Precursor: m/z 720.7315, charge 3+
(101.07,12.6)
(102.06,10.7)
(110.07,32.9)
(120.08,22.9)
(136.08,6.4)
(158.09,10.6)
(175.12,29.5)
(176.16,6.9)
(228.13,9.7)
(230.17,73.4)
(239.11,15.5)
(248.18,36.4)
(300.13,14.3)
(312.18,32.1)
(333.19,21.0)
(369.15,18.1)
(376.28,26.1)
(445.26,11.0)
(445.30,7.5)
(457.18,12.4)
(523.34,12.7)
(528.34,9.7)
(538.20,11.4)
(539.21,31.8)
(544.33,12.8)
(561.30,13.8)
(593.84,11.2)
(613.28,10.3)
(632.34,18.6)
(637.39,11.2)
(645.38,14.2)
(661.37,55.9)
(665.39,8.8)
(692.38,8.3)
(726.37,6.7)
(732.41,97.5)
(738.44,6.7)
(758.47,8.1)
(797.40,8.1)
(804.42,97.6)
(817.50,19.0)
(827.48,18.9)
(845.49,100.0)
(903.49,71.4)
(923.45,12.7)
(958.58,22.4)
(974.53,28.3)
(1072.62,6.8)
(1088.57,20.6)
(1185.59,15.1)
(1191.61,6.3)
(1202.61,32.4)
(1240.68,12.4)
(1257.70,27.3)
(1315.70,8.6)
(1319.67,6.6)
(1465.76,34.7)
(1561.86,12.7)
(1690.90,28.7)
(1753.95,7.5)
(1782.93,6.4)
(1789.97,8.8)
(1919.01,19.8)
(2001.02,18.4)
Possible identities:
#1 K[TMT6plex]STDALLNNAVATAVETGR | very likely, 90%
#2 [TMT6plex]-KSTDALLNNAVATAVETGR | long shot, 5%
The site of the modification is ambiguous.
Modified residues: a TMT 6/10/11-plex tag on K1 | Theoretical neutral mass: 2159.1749 Da | Mass error: -1.0 ppm | Intensity explained: 61% | Backbone bonds with an ion: 13 of 18 | Species: Staphylococcus aureus | Stretches of unproven order: K1-S2, T3-D4, A12-T13, V15-E16, T17-G18
Peaks accounted for under the best match: 102.06 is immonium E | 158.09 is y1-NH3 | 175.12 is y1 | 228.13 is internal-LN | 230.17 is tag ion | 300.13 is internal-NNA | 333.19 is y3 | 445.30 is b2 | 528.34 is b3-H2O | 561.30 is y5 | 593.84 is b9++ | 632.34 is y6 | 661.37 is b4 | 732.41 is b5 | 804.42 is y8 | 817.50 is a6 | 827.48 is b6-H2O | 845.49 is b6 | 903.49 is y9 | 958.58 is b7 | 974.53 is y10 | 1072.62 is b8 | 1088.57 is y11 | 1185.59 is y12-NH3 | 1202.61 is y12 | 1240.68 is b10-NH3 | 1257.70 is b10 | 1315.70 is y13

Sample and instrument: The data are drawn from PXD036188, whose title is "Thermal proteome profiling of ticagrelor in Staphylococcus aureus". The sample analysed here came from Staphylococcus aureus. Two-dimensional thermal proteome profiling (temperature and ticagrelor concentration) was used to find proteins whose stability or abundance changes when Staphylococcus aureus lysate or live cells are exposed to the antiplatelet drug ticagrelor. This was part of a study of drug combinations in Gram-positive bacteria, where ticagrelor synergised with cationic antibiotics. Conditions of this sample: tmt mix: ticagrelor doses and temperatures (2D thermal proteome profiling). The proteins were cleaved with trypsin. Instrument = Q Exactive.